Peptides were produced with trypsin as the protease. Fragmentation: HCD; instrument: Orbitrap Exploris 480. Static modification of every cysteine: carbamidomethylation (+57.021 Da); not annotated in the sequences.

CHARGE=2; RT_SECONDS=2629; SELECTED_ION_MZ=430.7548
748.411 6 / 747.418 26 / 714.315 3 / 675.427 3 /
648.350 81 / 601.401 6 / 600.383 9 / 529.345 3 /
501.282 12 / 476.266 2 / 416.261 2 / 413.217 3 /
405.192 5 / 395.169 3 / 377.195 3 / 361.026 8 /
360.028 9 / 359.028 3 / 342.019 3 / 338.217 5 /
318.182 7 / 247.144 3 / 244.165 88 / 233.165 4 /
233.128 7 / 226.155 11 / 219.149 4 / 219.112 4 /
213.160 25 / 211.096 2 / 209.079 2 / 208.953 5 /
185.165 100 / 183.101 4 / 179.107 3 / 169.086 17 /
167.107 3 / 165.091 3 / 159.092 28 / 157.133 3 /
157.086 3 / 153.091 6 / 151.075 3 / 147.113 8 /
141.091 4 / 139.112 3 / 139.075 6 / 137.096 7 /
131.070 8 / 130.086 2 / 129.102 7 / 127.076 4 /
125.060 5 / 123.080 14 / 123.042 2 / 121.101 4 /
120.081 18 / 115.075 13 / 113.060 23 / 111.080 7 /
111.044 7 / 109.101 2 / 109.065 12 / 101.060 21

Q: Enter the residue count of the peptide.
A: Its length is 7 residues.

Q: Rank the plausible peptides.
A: IVFAWPK
Estimated confidence: probable

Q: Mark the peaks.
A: 147.113 y1 +K, 244.165 y2 +P, 501.282 y4 +AW, 648.350 y5 +F, 747.418 y6 +V, 213.160 b2 +IV, 129.102 y1-H2O, 130.086 y1-NH3, 226.155 y2-H2O, 413.217 y3-NH3, 185.165 a2, 219.112 int(FA), 219.149 int(VF-CO), 247.144 int(VF), 318.182 int(VFA), 405.192 int(FAW), 120.081 Imm-F, 159.092 Imm-W

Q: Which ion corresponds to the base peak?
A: m/z 185.165 is identified as a2, representing the first 2 residues (IV), charge 1+, minus CO.